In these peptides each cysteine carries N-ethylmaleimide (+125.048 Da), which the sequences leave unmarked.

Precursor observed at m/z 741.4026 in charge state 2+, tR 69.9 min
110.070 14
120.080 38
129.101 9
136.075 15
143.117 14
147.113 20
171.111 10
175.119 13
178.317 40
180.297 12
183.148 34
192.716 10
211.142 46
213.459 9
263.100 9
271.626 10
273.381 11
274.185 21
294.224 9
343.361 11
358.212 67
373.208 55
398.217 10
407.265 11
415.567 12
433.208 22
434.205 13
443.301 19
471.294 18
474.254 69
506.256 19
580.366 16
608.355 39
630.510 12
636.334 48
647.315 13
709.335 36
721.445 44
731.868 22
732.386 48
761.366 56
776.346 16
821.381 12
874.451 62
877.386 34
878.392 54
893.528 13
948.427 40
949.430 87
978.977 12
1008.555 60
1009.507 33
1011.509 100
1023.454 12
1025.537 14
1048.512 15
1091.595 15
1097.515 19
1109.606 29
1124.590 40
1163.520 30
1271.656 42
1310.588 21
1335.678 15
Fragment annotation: [(147.113, "y1"), (373.208, "y3"), (474.254, "y4"), (761.366, "y7"), (874.451, "y8"), (1011.509, "y9"), (506.256, "y9 2+"), (1124.590, "y10"), (1271.656, "y11"), (636.334, "y11 2+"), (211.142, "b2"), (358.212, "b3"), (471.294, "b4"), (608.355, "b5"), (721.445, "b6"), (893.528, "b8"), (1008.555, "b9"), (1109.606, "b10"), (1335.678, "b12"), (129.101, "y1-H2O"), (1091.595, "b10-H2O"), (183.148, "a2"), (443.301, "a4"), (732.386, "precursor-H2O 2+"), (398.217, "int. FLH"), (110.070, "imm. H"), (120.080, "imm. F")]
Top hit: PLFLHITADTPEK
Confidence: near certain
Molecular formula: C69H108N16O20
Share of listed intensity explained: 58%
Cleavages seen: 9 of 12
Observed mass: 1480.791 Da
Residues whose order the peaks leave open: P1-L2, T7-A8, P11-E12

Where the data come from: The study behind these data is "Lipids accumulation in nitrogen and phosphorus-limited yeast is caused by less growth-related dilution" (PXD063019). The study covers Yarrowia lipolytica and Rhodotorula toruloides. Sample conditions: strain: IFO0880; material: cells; method: label-free data-dependent acquisition, Orbitrap Fusion Lumos. The digest was prepared with trypsin. Which fragmentation method? HCD.